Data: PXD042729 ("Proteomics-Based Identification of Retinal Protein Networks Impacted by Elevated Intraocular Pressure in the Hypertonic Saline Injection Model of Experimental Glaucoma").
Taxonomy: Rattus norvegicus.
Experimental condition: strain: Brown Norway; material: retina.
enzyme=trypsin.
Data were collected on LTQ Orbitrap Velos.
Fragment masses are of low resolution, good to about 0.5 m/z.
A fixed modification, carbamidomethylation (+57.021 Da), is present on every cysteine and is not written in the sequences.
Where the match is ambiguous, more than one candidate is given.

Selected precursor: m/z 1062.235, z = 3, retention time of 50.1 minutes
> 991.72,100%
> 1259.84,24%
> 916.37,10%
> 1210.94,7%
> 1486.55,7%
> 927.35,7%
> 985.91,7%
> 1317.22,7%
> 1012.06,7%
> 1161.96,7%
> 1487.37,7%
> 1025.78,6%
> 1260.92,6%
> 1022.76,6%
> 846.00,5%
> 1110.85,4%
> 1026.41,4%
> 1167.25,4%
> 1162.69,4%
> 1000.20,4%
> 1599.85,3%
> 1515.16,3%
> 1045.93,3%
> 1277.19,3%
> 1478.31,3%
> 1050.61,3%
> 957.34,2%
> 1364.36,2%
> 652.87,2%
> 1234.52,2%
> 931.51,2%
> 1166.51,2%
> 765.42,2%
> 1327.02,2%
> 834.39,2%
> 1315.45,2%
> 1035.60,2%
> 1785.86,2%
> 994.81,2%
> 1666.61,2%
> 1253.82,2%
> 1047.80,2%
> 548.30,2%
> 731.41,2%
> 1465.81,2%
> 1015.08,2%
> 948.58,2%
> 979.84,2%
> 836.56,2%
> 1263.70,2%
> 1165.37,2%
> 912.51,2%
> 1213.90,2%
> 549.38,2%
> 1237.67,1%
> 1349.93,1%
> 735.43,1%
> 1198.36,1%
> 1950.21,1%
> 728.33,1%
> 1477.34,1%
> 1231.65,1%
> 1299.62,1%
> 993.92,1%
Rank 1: VIPELN[+0.9840]GKLTGMAFRVPTPNVSVVDLTCR [30%]; else VIPELNGKLTGMAFRVPTPN[+0.9840]VSVVDLTCR [5%]
The doubt is over which residue is modified.
Identified fragments (top candidate):
> 991.72,100% "y27^3"
> 1259.84,24% "y23^2"
> 916.37,10% "y25^3"
> 1210.94,7% "none"
> 1486.55,7% "none"
> 927.35,7% "none"
> 985.91,7% "none"
> 1317.22,7% "y24^2"
> 1012.06,7% "b19^2"
> 1161.96,7% "none"
> 1487.37,7% "none"
> 1025.78,6% "none"
> 1260.92,6% "none"
> 1022.76,6% "y18-H2O^2"
> 846.00,5% "none"
> 1110.85,4% "y20^2"
> 1026.41,4% "none"
> 1167.25,4% "y21^2"
> 1162.69,4% "y10"
> 1000.20,4% "none"
> 1599.85,3% "none"
> 1515.16,3% "none"
> 1045.93,3% "none"
> 1277.19,3% "none"
> 1478.31,3% "none"
> 1050.61,3% "none"
> 957.34,2% "none"
> 1364.36,2% "none"
> 652.87,2% "none"
> 1234.52,2% "none"
> 931.51,2% "y8-H2O"
> 1166.51,2% "none"
> 765.42,2% "none"
> 1327.02,2% "none"
> 834.39,2% "none"
> 1315.45,2% "none"
> 1035.60,2% "none"
> 1785.86,2% "none"
> 994.81,2% "none"
> 1666.61,2% "none"
> 1253.82,2% "none"
> 1047.80,2% "none"
> 548.30,2% "none"
> 731.41,2% "none"
> 1465.81,2% "none"
> 1015.08,2% "none"
> 948.58,2% "none"
> 979.84,2% "none"
> 836.56,2% "none"
> 1263.70,2% "none"
> 1165.37,2% "none"
> 912.51,2% "none"
> 1213.90,2% "none"
> 549.38,2% "none"
> 1237.67,1% "none"
> 1349.93,1% "none"
> 735.43,1% "none"
> 1198.36,1% "none"
> 1950.21,1% "none"
> 728.33,1% "none"
> 1477.34,1% "none"
> 1231.65,1% "none"
> 1299.62,1% "none"
> 993.92,1% "none"